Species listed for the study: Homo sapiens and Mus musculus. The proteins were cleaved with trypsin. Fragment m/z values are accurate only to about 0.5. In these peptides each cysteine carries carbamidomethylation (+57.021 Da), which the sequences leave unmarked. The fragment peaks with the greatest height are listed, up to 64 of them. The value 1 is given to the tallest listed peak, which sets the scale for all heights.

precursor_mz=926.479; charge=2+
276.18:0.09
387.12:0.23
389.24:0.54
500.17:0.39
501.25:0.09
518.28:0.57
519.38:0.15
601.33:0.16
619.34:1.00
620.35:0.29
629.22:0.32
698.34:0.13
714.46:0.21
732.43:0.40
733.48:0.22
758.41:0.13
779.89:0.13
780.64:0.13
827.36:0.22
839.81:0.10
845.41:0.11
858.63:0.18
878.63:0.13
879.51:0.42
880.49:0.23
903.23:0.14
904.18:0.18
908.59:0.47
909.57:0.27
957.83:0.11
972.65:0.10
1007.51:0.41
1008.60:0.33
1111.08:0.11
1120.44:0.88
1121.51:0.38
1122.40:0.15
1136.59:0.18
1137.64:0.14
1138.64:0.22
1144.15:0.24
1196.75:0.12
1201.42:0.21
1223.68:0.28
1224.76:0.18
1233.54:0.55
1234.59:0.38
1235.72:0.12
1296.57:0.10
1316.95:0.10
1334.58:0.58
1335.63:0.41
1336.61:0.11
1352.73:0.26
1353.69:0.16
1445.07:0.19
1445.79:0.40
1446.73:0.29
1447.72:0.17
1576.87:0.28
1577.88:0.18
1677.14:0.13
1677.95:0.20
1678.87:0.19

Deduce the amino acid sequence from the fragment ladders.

Precursor at m/z 926.479 and 2+, hence neutral mass 1850.943 Da.

Take water plus a proton (19.018) as the start and read the y series from the C-terminus:
y2 276.18: +257.16 = a gap that could be A + W, or C(+57.02) + P, or E + K/Q, or R + T
y3 389.24: +113.06 = L/I
y4 518.28: +129.04 = E
y5 619.34: +101.06 = T
y6 732.43: +113.09 = L/I
y7 879.51: +147.08 = F
y8 1007.51: +128.00 = K/Q
y9 1136.59: +129.08 = E
y10 1223.68: +87.09 = S
y11 1352.73: +129.05 = E
Step from the last y ion to MH+: 499.22 = an unassigned stretch

b series read N-terminus first; origin at a proton (1.007):
b(n) 387.12: +386.11 = an unassigned stretch
b(n) 500.17: +113.05 = L/I
b(n) 629.22: +129.05 = E
b(n) 845.41: +216.19 = a gap that could be D + T, or E + S
b(n) 1120.44: +275.03 = a gap that could be C(+57.02) + D, or F + K/Q, or K/Q + M(+15.99)
b(n) 1233.54: +113.10 = L/I
b(n) 1334.58: +101.04 = T
b(n) 1576.87: +242.29 = a gap that could be E + L/I, or K/Q + N
The last b ion falls 257.07 short of MH+ minus water, which corresponds to a gap that could be A + W, or C(+57.02) + P, or E + K/Q, or R + T

Result: (386.11 Da)LESE(K/Q)FLTEL(257.16 Da), incomplete where a mass is shown. L = Leu or Ile.

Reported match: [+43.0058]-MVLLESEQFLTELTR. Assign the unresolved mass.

386.11 = [+43.0058]-MVL (calculated 386.199)
257.16 = TR (calculated 257.149)
Calculated mass 1850.945 Da; observed 1850.943 Da.

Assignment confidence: good, 90%
Interpreted peaks: y2 (276.18) | b3 (387.12) | y3 (389.24) | b4 (500.17) | b4 13C (501.25) | y4 (518.28) | y4 13C (519.38) | a5 or y5-H2O (601.33) | y5 (619.34) | y5 13C (620.35) | b5 (629.22) | b6-H2O (698.34) | y6-H2O (714.46) | y6 (732.43) | y6 13C (733.48) | b7-H2O (827.36) | b7 (845.41) | y7 (879.51) | y7 13C (880.49) | y8 (1007.51) | y8 13C (1008.60) | b9 (1120.44) | b9 13C (1121.51) | y9 (1136.59) | y9 13C (1137.64) | y10 (1223.68) | y10 13C (1224.76) | b10 (1233.54) | b10 13C (1234.59) | b11 (1334.58) | b11 13C (1335.63) | y11 (1352.73) | y11 13C (1353.69) | b12-H2O (1445.79) | b12-H2O 13C (1446.73) | b13 (1576.87) | b13 13C (1577.88) | y14 or b14 (1677.95)